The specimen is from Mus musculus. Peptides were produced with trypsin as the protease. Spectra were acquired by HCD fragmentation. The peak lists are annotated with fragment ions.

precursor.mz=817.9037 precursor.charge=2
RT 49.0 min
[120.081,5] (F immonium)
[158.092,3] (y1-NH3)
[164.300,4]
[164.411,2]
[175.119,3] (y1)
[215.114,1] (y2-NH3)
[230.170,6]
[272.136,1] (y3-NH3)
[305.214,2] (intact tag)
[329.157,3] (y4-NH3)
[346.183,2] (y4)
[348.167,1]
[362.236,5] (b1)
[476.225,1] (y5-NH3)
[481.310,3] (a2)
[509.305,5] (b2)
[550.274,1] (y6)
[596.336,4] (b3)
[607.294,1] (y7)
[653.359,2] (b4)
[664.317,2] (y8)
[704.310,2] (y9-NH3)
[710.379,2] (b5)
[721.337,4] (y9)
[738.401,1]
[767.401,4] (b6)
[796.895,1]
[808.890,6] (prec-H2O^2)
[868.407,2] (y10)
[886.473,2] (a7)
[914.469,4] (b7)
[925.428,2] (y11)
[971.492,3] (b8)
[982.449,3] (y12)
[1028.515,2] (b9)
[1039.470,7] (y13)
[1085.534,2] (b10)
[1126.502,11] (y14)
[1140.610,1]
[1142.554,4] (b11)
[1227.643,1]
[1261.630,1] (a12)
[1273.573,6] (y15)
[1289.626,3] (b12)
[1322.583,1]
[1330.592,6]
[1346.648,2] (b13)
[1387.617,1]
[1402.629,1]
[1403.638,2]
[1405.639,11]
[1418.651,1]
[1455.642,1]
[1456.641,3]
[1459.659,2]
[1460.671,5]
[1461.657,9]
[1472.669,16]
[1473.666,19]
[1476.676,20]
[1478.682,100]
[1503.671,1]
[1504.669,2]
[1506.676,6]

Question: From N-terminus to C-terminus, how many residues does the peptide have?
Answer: Number of residues: 16.

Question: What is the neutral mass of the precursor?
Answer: The neutral mass is 1633.793 Da, from (m/z − 1.00728) × 2.

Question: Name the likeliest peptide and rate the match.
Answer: (tmtpro)-GFSGGGFGGGGFGGGR
Estimated probability: 99%

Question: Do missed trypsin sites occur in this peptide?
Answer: No missed sites.